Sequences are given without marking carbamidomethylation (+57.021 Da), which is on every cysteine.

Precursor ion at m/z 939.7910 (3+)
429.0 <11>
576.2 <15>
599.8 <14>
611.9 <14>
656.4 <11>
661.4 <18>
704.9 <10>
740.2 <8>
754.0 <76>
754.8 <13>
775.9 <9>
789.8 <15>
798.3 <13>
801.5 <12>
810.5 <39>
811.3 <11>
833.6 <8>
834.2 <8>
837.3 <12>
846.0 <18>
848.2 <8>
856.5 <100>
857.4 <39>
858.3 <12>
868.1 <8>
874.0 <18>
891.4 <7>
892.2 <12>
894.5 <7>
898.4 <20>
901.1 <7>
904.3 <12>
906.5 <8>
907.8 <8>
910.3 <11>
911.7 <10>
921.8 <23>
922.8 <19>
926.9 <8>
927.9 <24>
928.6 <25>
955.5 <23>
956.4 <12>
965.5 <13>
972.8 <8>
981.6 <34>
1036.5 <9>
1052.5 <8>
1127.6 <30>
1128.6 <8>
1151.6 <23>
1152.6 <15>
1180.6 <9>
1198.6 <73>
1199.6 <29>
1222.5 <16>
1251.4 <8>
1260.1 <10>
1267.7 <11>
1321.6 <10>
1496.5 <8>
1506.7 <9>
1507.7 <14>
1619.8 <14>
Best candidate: VALQSPDVELVAVNDPFITTDYM[Oxidation]TY - 0.90
Modified residues: oxidation on M23; Intensity explained: 19%; Backbone bonds with an ion: 8 of 24; Measured neutral mass: 2816.351 Da; Termini: one end was not made by the enzyme
Explained peaks:
mz,ion
611.9,b12(2+)
661.4,b13(2+)
775.9,b15(2+)
810.5,b8
811.3,b8 13C
898.4,b17(2+)
910.3,y7
1052.5,b10
1151.6,b11
1152.6,b11 13C
1222.5,b12
1267.7,y10
1321.6,b13
1496.5,y12

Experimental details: Protease used: trypsin. The experiment used CID for fragmentation. Low-resolution MS/MS; allow 0.5 m/z on fragment masses.